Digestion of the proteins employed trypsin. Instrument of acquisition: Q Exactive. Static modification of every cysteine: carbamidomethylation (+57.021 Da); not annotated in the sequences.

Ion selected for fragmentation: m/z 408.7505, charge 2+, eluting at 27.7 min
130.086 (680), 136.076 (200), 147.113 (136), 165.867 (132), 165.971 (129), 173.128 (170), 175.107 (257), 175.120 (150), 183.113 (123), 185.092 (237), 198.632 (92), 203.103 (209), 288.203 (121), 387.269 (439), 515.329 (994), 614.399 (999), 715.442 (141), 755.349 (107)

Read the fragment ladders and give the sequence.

Taking the precursor at m/z 408.7505 with its charge of 2+, we get a neutral mass of 815.486 Da.

y ions in order from the C-terminus, measured from water plus a proton (19.018):
y1 175.120: +156.102 = R
y2 288.203: +113.083 = L/I
y3 387.269: +99.066 = V
y4 515.329: +128.060 = Q
y5 614.399: +99.070 = V
y6 715.442: +101.043 = T
The last y ion falls 101.05 short of MH+, which corresponds to T

matched_peptide = TTVQVLR; calculated_mass = 815.487 Da. Caveat: nothing in these steps tells L from I.

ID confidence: 99%
Identified fragments: 175.107 = a2 | 175.120 = y1 | 185.092 = b2-H2O | 203.103 = b2 | 288.203 = y2 | 387.269 = y3 | 515.329 = y4 | 614.399 = y5 | 715.442 = y6